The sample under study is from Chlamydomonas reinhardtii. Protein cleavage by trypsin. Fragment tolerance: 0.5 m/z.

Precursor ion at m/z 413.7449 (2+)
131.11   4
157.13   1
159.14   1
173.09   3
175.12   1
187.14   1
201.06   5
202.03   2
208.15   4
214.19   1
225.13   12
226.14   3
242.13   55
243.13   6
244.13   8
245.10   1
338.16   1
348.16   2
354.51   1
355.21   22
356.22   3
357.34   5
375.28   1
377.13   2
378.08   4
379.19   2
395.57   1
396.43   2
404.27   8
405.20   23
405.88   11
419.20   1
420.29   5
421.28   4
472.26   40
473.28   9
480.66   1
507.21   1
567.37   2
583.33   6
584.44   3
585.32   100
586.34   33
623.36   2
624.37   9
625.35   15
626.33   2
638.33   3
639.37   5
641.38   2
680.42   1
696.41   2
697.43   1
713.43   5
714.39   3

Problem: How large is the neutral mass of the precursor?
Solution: By the relation M = (m/z − 1.00728) × 2, M is 825.475 Da.

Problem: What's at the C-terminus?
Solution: Residue: lysine (K).

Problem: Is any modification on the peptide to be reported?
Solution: Nope.

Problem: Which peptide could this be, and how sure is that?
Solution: LQLPMPK
Probability correct: 99%
Alternatives: none in contention

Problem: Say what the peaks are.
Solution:
ion	m/z
y2	244.13
y4	472.26
y5	585.32
y6	713.43
b2	242.13
b3	355.21
b5	583.33
y6-17	696.41
b2-17	225.13
b3 13C	356.22
y4 13C	473.28
b5 13C	584.44
y5 13C	586.34
y6-17 13C	697.43
y6 13C	714.39

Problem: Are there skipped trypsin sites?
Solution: None were missed.

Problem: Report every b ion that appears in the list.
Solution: b2, b3 and b5.

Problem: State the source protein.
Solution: Uncharacterized protein (CHLRE_07g322800v5, A0A2K3DJ58), residues 188 to 194.